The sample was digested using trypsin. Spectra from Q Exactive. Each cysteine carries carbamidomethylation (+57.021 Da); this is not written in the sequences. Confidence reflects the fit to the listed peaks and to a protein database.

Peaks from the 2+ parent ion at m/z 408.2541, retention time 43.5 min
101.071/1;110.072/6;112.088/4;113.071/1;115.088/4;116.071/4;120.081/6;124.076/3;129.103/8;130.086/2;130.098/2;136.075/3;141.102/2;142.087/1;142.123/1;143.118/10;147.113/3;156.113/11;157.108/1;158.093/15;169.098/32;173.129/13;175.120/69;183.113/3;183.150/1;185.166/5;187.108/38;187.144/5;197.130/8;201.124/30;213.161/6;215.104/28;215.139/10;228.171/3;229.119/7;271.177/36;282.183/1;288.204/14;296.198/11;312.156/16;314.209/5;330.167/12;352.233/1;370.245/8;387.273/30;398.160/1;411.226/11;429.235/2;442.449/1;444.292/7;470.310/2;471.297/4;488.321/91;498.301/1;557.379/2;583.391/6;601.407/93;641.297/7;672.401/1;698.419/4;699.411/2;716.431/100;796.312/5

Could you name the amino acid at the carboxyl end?
Residue: arginine (R).

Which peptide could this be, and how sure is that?
VDITVLR
ID confidence: 99%

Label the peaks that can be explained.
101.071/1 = unassigned;110.072/6 = unassigned;112.088/4 = R-NH3 immonium;113.071/1 = unassigned;115.088/4 = unassigned;116.071/4 = unassigned;120.081/6 = unassigned;124.076/3 = unassigned;129.103/8 = unassigned;130.086/2 = unassigned;130.098/2 = unassigned;136.075/3 = unassigned;141.102/2 = unassigned;142.087/1 = unassigned;142.123/1 = unassigned;143.118/10 = unassigned;147.113/3 = unassigned;156.113/11 = unassigned;157.108/1 = y1-H2O;158.093/15 = y1-NH3;169.098/32 = unassigned;173.129/13 = int. TV-CO;175.120/69 = y1;183.113/3 = int. TV-H2O;183.150/1 = unassigned;185.166/5 = int. VL-CO;187.108/38 = a2;187.144/5 = int. IT-CO;197.130/8 = int. IT-H2O;201.124/30 = int. TV;213.161/6 = int. VL;215.104/28 = b2;215.139/10 = int. IT;228.171/3 = unassigned;229.119/7 = int. DI;271.177/36 = y2-NH3;282.183/1 = unassigned;288.204/14 = y2;296.198/11 = int. ITV-H2O;312.156/16 = int. DIT-H2O;314.209/5 = int. ITV;330.167/12 = int. DIT;352.233/1 = unassigned;370.245/8 = y3-NH3;387.273/30 = y3;398.160/1 = unassigned;411.226/11 = b4-H2O;429.235/2 = b4;442.449/1 = unassigned;444.292/7 = unassigned;470.310/2 = y4-H2O;471.297/4 = y4-NH3;488.321/91 = y4;498.301/1 = unassigned;557.379/2 = unassigned;583.391/6 = y5-H2O;601.407/93 = y5;641.297/7 = unassigned;672.401/1 = unassigned;698.419/4 = y6-H2O;699.411/2 = y6-NH3;716.431/100 = y6;796.312/5 = unassigned

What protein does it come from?
Peptidase, S41 family (TPHV1_300007, A0A0B7H0A6, Treponema phagedenis), residues 173 to 179 (other genes whose proteins hold it: 1).

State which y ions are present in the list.
y1, y2, y3, y4, y5 and y6.

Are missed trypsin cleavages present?
No, none.